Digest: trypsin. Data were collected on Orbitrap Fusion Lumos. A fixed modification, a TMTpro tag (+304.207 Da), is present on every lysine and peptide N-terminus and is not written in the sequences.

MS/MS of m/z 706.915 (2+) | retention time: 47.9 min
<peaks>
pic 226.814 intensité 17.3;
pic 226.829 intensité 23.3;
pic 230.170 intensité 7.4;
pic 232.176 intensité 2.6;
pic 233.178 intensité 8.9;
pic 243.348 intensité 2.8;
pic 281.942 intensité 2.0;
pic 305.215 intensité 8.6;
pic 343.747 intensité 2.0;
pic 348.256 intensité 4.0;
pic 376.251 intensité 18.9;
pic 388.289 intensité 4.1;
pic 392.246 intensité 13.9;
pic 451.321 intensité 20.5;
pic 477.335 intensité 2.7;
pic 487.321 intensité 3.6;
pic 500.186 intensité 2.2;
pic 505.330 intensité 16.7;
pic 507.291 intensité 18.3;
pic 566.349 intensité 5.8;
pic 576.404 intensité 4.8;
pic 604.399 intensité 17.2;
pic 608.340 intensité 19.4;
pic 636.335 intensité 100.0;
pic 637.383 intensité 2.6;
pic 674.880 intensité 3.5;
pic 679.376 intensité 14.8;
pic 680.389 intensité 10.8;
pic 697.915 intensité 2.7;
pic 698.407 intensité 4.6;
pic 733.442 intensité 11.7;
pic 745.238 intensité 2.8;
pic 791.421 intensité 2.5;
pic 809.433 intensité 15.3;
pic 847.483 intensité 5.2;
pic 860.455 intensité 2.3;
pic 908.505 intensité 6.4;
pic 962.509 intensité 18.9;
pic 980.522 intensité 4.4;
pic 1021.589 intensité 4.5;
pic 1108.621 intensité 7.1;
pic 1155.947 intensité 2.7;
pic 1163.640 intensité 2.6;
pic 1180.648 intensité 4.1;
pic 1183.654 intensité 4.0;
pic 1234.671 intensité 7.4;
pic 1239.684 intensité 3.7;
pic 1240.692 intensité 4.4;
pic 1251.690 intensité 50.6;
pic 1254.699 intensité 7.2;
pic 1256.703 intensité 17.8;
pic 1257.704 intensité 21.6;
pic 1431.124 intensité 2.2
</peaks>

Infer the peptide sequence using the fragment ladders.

Charge 2+ and m/z 706.915 put the neutral mass of the precursor at 1411.815 Da.

We read the y series from the C-terminus, starting from water plus a proton (19.018):
y1 451.321: +432.303 = K(+304.21)
y2 566.349: +115.028 = D
y3 680.389: +114.040 = N
y4 809.433: +129.044 = E
y5 908.505: +99.072 = V
y6 1021.589: +113.084 = L/I
MH+ - last y ion: 391.23 = S with the terminal +304.21

b ions in order from the N-terminus, measured from a proton (1.007):
b1 392.246: +391.239 = S with the terminal +304.21
b2 505.330: +113.084 = L/I
b3 604.399: +99.069 = V
b4 733.442: +129.043 = E
b5 847.483: +114.041 = N
b6 962.509: +115.026 = D
The gap from the last b ion to the whole peptide (MH+, less water) is 432.30, which corresponds to K(+304.21)

Spectrum assigned to SLVENDK (calc. 1411.817 Da). The mass differences alone cannot distinguish L from I.

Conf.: very high, 99%
Explained peaks: [(305.22, "cleaved tag"), (392.25, "b1"), (451.32, "y1"), (477.34, "a2"), (487.32, "b2-H2O"), (505.33, "b2"), (566.35, "y2"), (576.40, "a3"), (604.40, "b3"), (680.39, "y3"), (697.92, "prec-H2O^2"), (698.41, "prec-NH3^2"), (733.44, "b4"), (791.42, "y4-H2O"), (809.43, "y4"), (847.48, "b5"), (908.51, "y5"), (962.51, "b6"), (1021.59, "y6")]